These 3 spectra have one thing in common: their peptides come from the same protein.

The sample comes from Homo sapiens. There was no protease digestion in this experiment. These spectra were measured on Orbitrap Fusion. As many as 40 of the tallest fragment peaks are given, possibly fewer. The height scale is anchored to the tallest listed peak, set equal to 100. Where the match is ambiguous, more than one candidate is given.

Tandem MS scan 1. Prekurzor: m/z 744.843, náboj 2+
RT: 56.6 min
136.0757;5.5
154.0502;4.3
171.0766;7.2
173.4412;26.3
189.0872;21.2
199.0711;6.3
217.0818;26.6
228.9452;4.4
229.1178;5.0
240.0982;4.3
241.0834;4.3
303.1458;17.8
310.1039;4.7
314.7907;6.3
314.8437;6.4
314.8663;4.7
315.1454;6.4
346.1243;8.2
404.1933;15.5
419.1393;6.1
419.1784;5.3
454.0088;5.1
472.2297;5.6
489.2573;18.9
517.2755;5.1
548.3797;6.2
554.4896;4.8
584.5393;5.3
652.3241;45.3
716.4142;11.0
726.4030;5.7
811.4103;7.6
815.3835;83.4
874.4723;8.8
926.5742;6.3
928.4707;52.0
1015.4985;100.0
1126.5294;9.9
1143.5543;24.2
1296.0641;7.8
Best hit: SEEQSLYYRQW (very high, 99%)
Fragment ions:
136.0757;5.5 (immonium Y)
154.0502;4.3 (n/a)
171.0766;7.2 (n/a)
173.4412;26.3 (n/a)
189.0872;21.2 (a2)
199.0711;6.3 (b2-H2O)
217.0818;26.6 (b2)
228.9452;4.4 (n/a)
229.1178;5.0 (n/a)
240.0982;4.3 (n/a)
241.0834;4.3 (n/a)
303.1458;17.8 (n/a)
310.1039;4.7 (n/a)
314.7907;6.3 (n/a)
314.8437;6.4 (n/a)
314.8663;4.7 (n/a)
315.1454;6.4 (y2-H2O)
346.1243;8.2 (b3)
404.1933;15.5 (n/a)
419.1393;6.1 (n/a)
419.1784;5.3 (n/a)
454.0088;5.1 (n/a)
472.2297;5.6 (y3-NH3)
489.2573;18.9 (y3)
517.2755;5.1 (n/a)
548.3797;6.2 (n/a)
554.4896;4.8 (n/a)
584.5393;5.3 (n/a)
652.3241;45.3 (y4)
716.4142;11.0 (n/a)
726.4030;5.7 (n/a)
811.4103;7.6 (n/a)
815.3835;83.4 (y5)
874.4723;8.8 (n/a)
926.5742;6.3 (n/a)
928.4707;52.0 (y6)
1015.4985;100.0 (y7)
1126.5294;9.9 (y8-NH3)
1143.5543;24.2 (y8)
1296.0641;7.8 (n/a)

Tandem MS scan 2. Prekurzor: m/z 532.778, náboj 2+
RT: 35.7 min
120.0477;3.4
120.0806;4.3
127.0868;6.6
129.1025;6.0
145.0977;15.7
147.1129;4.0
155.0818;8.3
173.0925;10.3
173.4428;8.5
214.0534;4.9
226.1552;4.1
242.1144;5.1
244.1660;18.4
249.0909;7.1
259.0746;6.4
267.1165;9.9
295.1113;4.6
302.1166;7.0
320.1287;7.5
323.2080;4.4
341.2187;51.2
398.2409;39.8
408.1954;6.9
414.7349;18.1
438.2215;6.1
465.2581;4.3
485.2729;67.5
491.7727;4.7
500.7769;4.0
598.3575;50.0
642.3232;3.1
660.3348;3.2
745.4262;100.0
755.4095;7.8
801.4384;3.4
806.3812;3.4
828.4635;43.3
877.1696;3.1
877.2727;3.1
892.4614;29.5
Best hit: ATM(+15.99)FISGPPK (very high, 99%)
Fragment ions:
120.0477;3.4 (n/a)
120.0806;4.3 (immonium F)
127.0868;6.6 (n/a)
129.1025;6.0 (y1-H2O)
145.0977;15.7 (a2)
147.1129;4.0 (y1)
155.0818;8.3 (b2-H2O)
173.0925;10.3 (b2)
173.4428;8.5 (n/a)
214.0534;4.9 (n/a)
226.1552;4.1 (y2-H2O)
242.1144;5.1 (int SGP)
244.1660;18.4 (y2)
249.0909;7.1 (int TM(+15.99))
259.0746;6.4 (n/a)
267.1165;9.9 (int M(+15.99)F-CO)
295.1113;4.6 (int M(+15.99)F)
302.1166;7.0 (b3-H2O)
320.1287;7.5 (b3)
323.2080;4.4 (y3-H2O)
341.2187;51.2 (y3)
398.2409;39.8 (y4)
408.1954;6.9 (int M(+15.99)FI)
414.7349;18.1 (n/a)
438.2215;6.1 (y8-NH3 2+)
465.2581;4.3 (n/a)
485.2729;67.5 (y5)
491.7727;4.7 (n/a)
500.7769;4.0 (precursor-CH4SO 2+)
598.3575;50.0 (y6)
642.3232;3.1 (n/a)
660.3348;3.2 (b7-CH4SO)
745.4262;100.0 (y7)
755.4095;7.8 (n/a)
801.4384;3.4 (n/a)
806.3812;3.4 (n/a)
828.4635;43.3 (y8-CH4SO)
877.1696;3.1 (n/a)
877.2727;3.1 (n/a)
892.4614;29.5 (y8)

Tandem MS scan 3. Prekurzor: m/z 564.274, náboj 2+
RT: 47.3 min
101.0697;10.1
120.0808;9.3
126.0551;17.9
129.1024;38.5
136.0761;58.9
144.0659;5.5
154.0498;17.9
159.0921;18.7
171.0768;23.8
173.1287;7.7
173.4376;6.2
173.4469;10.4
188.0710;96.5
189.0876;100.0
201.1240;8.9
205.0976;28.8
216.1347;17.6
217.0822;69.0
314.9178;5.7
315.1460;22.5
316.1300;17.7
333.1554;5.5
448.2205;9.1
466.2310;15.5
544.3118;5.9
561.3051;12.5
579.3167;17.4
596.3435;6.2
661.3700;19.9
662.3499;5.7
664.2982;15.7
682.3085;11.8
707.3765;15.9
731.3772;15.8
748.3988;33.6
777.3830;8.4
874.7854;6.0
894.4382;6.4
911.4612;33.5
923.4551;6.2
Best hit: SEYSKSLQW (very high, 99%)
Fragment ions:
101.0697;10.1 (immonium Q)
120.0808;9.3 (n/a)
126.0551;17.9 (n/a)
129.1024;38.5 (n/a)
136.0761;58.9 (immonium Y)
144.0659;5.5 (n/a)
154.0498;17.9 (n/a)
159.0921;18.7 (immonium W)
171.0768;23.8 (n/a)
173.1287;7.7 (int SL-CO)
173.4376;6.2 (n/a)
173.4469;10.4 (n/a)
188.0710;96.5 (n/a)
189.0876;100.0 (a2)
201.1240;8.9 (int SL)
205.0976;28.8 (y1)
216.1347;17.6 (int SK)
217.0822;69.0 (b2)
314.9178;5.7 (n/a)
315.1460;22.5 (y2-H2O)
316.1300;17.7 (y2-NH3)
333.1554;5.5 (y2)
448.2205;9.1 (n/a)
466.2310;15.5 (int YSKS)
544.3118;5.9 (n/a)
561.3051;12.5 (n/a)
579.3167;17.4 (n/a)
596.3435;6.2 (n/a)
661.3700;19.9 (y5)
662.3499;5.7 (n/a)
664.2982;15.7 (b6-H2O)
682.3085;11.8 (b6)
707.3765;15.9 (n/a)
731.3772;15.8 (y6-NH3)
748.3988;33.6 (y6)
777.3830;8.4 (b7-H2O)
874.7854;6.0 (n/a)
894.4382;6.4 (y7-NH3)
911.4612;33.5 (y7)
923.4551;6.2 (b8)

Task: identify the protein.
GREB1-like protein (GREB1L, Q9C091).